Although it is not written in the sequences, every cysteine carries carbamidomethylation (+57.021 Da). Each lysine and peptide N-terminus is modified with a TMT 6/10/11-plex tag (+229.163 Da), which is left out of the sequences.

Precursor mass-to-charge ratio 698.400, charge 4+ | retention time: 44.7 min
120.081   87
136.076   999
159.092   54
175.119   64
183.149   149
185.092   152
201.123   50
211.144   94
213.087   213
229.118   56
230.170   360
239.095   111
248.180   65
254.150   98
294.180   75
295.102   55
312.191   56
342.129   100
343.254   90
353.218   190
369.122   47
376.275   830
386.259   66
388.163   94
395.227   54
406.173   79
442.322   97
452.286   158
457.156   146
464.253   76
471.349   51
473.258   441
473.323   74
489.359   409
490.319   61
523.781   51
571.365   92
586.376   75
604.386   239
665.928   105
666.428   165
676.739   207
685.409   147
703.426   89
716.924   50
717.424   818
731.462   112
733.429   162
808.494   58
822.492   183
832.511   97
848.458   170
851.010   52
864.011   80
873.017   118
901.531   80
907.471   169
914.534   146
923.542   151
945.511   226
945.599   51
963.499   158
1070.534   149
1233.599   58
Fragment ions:
376.275,y1
489.359,y2
604.386,y3
733.429,y4
945.511,y6
473.258,y6++
523.781,y7++
343.254,b1
442.322,b2
571.365,b3
685.409,b4
963.499,b6
717.424,b8++
822.492,b10++
873.017,b11++
923.542,b12++
471.349,y2-H2O
586.376,y3-H2O
294.180,y3-NH3++
464.253,y6-H2O++
864.011,b11-H2O++
183.149,int PI-CO
185.092,int PD-CO
201.123,int VE-CO
211.144,int PI
213.087,int PD
229.118,int VE
312.191,int PIT
342.129,int PDE
457.156,int PDED
136.076,imm(Y)
230.170,intact tag
Call: LVENYDIKPITTPDEDLK
Estimated probability: 0.99
Runners-up: none
Modifications: only the fixed ones
Calculated monoisotopic mass: 2789.5671 Da
Intensity explained: 69%
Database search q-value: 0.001
Measured neutral mass: 2789.571 Da
Peptide ends: one end was not made by the enzyme

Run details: The sample was prepared from Oceanidesulfovibrio marinus. Recorded for this sample: run type: fraction series; strain: CS1; material: cells. The digestion used trypsin. Peptides were fragmented with HCD and the spectra were recorded on Q Exactive Plus.